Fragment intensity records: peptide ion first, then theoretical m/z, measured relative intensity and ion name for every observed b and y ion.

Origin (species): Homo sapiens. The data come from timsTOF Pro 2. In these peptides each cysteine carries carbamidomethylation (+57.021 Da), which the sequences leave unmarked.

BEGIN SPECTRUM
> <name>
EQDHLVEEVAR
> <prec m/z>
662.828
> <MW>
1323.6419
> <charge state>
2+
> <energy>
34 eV
peak_mz=474.267 | rel=100 | annotation=y4
peak_mz=510.194 | rel=34 | annotation=b4
peak_mz=603.310 | rel=58 | annotation=y5
peak_mz=623.278 | rel=97 | annotation=b5
peak_mz=702.378 | rel=41 | annotation=y6
peak_mz=815.462 | rel=86 | annotation=y7
peak_mz=851.389 | rel=84 | annotation=b7
peak_mz=1079.500 | rel=64 | annotation=b9
END SPECTRUM

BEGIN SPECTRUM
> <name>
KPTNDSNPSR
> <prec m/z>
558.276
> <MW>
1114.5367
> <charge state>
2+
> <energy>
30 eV
peak_mz=327.203 | rel=74 | annotation=b3
peak_mz=359.204 | rel=49 | annotation=y3
peak_mz=441.246 | rel=48 | annotation=b4
peak_mz=560.279 | rel=80 | annotation=y5
peak_mz=643.305 | rel=100 | annotation=b6
peak_mz=675.306 | rel=56 | annotation=y6
peak_mz=757.348 | rel=20 | annotation=b7
peak_mz=789.349 | rel=71 | annotation=y7
peak_mz=890.396 | rel=62 | annotation=y8
peak_mz=987.449 | rel=62 | annotation=y9
END SPECTRUM

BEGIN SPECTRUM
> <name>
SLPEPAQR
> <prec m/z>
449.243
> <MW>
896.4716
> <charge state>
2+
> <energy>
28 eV
peak_mz=298.176 | rel=9 | annotation=b3
peak_mz=303.178 | rel=12 | annotation=y2
peak_mz=374.215 | rel=12 | annotation=y3
peak_mz=471.267 | rel=100 | annotation=y4
peak_mz=600.310 | rel=17 | annotation=y5
peak_mz=697.363 | rel=50 | annotation=y6
END SPECTRUM

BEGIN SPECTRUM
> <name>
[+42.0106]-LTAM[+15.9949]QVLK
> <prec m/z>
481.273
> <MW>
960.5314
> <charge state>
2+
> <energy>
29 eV
peak_mz=260.197 | rel=32 | annotation=y2
peak_mz=359.265 | rel=100 | annotation=y3
peak_mz=475.222 | rel=50 | annotation=b4
peak_mz=487.324 | rel=76 | annotation=y4
peak_mz=603.281 | rel=43 | annotation=b5
peak_mz=702.349 | rel=38 | annotation=b6
END SPECTRUM

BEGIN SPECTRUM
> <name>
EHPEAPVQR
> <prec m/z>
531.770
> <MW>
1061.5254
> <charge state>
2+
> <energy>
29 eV
peak_mz=267.109 | rel=100 | annotation=b2
peak_mz=364.162 | rel=18 | annotation=b3
peak_mz=499.299 | rel=64 | annotation=y4
peak_mz=570.336 | rel=79 | annotation=y5
peak_mz=699.378 | rel=88 | annotation=y6
peak_mz=796.431 | rel=93 | annotation=y7
END SPECTRUM

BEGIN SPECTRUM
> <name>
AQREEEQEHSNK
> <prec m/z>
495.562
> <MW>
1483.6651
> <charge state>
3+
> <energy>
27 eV
peak_mz=261.156 | rel=32 | annotation=y2
peak_mz=348.188 | rel=62 | annotation=y3
peak_mz=356.204 | rel=59 | annotation=b3
peak_mz=372.170 | rel=63 | annotation=b6++
peak_mz=485.247 | rel=37 | annotation=y4
peak_mz=500.720 | rel=61 | annotation=y8++
peak_mz=569.250 | rel=88 | annotation=b9++
peak_mz=612.766 | rel=66 | annotation=b10++
peak_mz=614.289 | rel=100 | annotation=y5
peak_mz=643.292 | rel=57 | annotation=y10++
peak_mz=669.787 | rel=89 | annotation=b11++
peak_mz=707.321 | rel=36 | annotation=y11++
peak_mz=742.348 | rel=63 | annotation=y6
peak_mz=743.332 | rel=63 | annotation=b6
peak_mz=871.390 | rel=14 | annotation=y7
peak_mz=1000.433 | rel=58 | annotation=y8
END SPECTRUM

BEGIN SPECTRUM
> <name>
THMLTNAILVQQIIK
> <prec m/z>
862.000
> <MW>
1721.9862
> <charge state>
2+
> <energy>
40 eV
peak_mz=239.114 | rel=100 | annotation=b2
peak_mz=260.197 | rel=11 | annotation=y2
peak_mz=370.154 | rel=95 | annotation=b3
peak_mz=373.281 | rel=42 | annotation=y3
peak_mz=483.238 | rel=84 | annotation=b4
peak_mz=501.340 | rel=37 | annotation=y4
peak_mz=584.286 | rel=10 | annotation=b5
peak_mz=629.398 | rel=56 | annotation=y5
peak_mz=728.466 | rel=42 | annotation=y6
peak_mz=769.366 | rel=11 | annotation=b7
peak_mz=841.551 | rel=21 | annotation=y7
peak_mz=882.450 | rel=54 | annotation=b8
peak_mz=954.635 | rel=28 | annotation=y8
peak_mz=995.534 | rel=10 | annotation=b9
peak_mz=1094.603 | rel=40 | annotation=b10
peak_mz=1139.715 | rel=46 | annotation=y10
END SPECTRUM

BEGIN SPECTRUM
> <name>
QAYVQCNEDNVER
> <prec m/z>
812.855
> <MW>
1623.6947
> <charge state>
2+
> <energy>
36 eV
peak_mz=304.162 | rel=18 | annotation=y2
peak_mz=363.166 | rel=100 | annotation=b3
peak_mz=403.230 | rel=93 | annotation=y3
peak_mz=462.235 | rel=85 | annotation=b4
peak_mz=517.273 | rel=95 | annotation=y4
peak_mz=1035.416 | rel=20 | annotation=y8
peak_mz=1163.475 | rel=71 | annotation=y9
peak_mz=1425.606 | rel=44 | annotation=y11
END SPECTRUM

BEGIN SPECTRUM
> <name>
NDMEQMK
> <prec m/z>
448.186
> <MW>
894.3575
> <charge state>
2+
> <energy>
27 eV
peak_mz=278.153 | rel=49 | annotation=y2
peak_mz=406.212 | rel=63 | annotation=y3
peak_mz=535.254 | rel=100 | annotation=y4
peak_mz=666.295 | rel=54 | annotation=y5
peak_mz=781.322 | rel=75 | annotation=y6
END SPECTRUM